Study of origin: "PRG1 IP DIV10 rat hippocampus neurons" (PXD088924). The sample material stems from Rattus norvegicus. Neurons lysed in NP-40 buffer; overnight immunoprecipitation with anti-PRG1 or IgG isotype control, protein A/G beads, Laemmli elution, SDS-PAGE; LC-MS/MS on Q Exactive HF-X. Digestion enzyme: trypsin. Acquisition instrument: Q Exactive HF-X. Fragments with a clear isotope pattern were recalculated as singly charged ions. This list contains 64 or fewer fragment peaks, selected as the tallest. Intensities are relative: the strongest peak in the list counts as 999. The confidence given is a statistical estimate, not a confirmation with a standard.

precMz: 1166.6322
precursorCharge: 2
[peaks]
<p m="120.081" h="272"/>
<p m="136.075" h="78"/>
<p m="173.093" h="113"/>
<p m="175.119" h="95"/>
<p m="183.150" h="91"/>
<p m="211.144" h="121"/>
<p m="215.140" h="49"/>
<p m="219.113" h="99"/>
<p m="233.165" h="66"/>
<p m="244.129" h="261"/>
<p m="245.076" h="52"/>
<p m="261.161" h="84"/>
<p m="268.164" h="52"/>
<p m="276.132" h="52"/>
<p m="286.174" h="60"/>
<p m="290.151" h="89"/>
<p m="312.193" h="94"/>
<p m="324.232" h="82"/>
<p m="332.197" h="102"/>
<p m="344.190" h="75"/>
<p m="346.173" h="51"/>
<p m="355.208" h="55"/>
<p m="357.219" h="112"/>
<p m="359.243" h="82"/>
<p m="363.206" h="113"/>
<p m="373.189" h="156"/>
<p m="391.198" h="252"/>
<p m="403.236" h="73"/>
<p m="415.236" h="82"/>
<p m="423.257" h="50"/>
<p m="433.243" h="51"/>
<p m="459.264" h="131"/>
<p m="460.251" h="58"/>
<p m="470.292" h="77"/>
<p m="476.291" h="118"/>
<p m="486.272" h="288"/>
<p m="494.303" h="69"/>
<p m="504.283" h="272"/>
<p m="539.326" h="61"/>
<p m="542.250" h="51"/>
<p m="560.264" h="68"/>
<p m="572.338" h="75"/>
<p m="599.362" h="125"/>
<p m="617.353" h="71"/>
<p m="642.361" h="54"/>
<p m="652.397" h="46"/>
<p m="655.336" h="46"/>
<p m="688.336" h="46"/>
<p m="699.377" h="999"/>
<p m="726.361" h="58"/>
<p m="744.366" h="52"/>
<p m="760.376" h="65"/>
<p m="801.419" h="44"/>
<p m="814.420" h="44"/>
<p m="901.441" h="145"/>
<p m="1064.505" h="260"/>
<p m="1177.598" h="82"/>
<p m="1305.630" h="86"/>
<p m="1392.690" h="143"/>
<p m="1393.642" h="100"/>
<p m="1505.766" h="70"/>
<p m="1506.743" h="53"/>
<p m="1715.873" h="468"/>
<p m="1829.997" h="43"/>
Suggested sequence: no peptide assigned
Observed mass: 2331.250 Da